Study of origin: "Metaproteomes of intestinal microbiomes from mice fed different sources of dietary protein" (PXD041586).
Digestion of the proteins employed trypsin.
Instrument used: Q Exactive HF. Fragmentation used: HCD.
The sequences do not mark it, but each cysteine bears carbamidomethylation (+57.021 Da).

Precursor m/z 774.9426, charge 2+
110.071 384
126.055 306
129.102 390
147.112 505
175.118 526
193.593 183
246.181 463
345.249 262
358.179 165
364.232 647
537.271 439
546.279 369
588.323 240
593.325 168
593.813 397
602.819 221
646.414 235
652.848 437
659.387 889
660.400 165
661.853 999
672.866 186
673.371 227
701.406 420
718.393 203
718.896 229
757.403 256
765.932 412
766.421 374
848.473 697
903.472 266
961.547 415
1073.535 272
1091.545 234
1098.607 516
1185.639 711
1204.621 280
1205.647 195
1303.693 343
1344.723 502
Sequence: ILHSHISDTSIVVK (99%)
Mods: none
Share of listed intensity explained: 76%
Bond coverage: 11 of 13
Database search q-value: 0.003
Measured neutral mass: 1547.871 Da
Order taken from the database: S7-D8, T9-S10
Matched peaks: H immonium (110.071) | y1-H2O+ (129.102) | y1+ (147.112) | y2+ (246.181) | y3+ (345.249) | b3+ (364.232) | b10-H2O++ (537.271) | b10++ (546.279) | b5+ (588.323) | y11++ (593.325) | b11-H2O++ (593.813) | b11++ (602.819) | y6+ (646.414) | y12-H2O++ (652.848) | y12++ (661.853) | b6+ (701.406) | y13++ (718.393) | y13++ M+1 (718.896) | p-H2O++ (765.932) | p-NH3++ (766.421) | y8+ (848.473) | b8+ (903.472) | y9+ (961.547) | b10-H2O+ (1073.535) | b10+ (1091.545) | y10+ (1098.607) | y11+ (1185.639) | b11+ (1204.621) | b12+ (1303.693)